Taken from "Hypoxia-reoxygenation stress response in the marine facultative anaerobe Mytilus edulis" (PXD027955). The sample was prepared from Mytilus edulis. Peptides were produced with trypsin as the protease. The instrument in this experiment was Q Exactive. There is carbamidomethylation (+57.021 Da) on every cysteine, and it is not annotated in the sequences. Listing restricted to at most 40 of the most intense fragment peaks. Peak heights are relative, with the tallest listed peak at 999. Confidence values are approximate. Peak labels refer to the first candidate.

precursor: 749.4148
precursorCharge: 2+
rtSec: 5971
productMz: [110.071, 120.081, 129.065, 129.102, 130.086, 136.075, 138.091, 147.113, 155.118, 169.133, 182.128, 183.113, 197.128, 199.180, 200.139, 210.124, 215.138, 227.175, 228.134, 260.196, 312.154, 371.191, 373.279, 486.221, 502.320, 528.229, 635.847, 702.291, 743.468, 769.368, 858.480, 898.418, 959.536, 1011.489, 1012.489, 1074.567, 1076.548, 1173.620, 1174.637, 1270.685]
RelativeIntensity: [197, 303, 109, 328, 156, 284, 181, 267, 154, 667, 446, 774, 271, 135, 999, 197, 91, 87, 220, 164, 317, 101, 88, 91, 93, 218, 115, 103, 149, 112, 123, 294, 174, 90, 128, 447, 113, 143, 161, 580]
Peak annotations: {"147.113": "y1", "260.196": "y2", "373.279": "y3", "502.320": "y4", "743.468": "y6", "858.480": "y7", "959.536": "y8", "1074.567": "y9", "1173.620": "y10", "1270.685": "y11", "635.847": "y11^2", "228.134": "b2", "129.102": "y1-H2O", "130.086": "y1-NH3", "210.124": "b2-H2O", "200.139": "a2", "169.133": "int(VP-CO)", "197.128": "int(VP)", "199.180": "int(II-CO)", "227.175": "int(II)", "312.154": "int(PVD)", "371.191": "int(LQE)", "486.221": "int(DLQE)", "528.229": "int(PVDTD)"}
Top hit: QVPVDTDLQEIIK
ID confidence: 0.99
Mods: none
Error: +4.3 ppm
Protein match: STK3 (MEDL_51268, A0A8S3UD86)
Position in protein: 35-47
Precursor neutral mass: 1496.815 Da
Order not fixed by the main ion series: Q1-V2, L8-Q9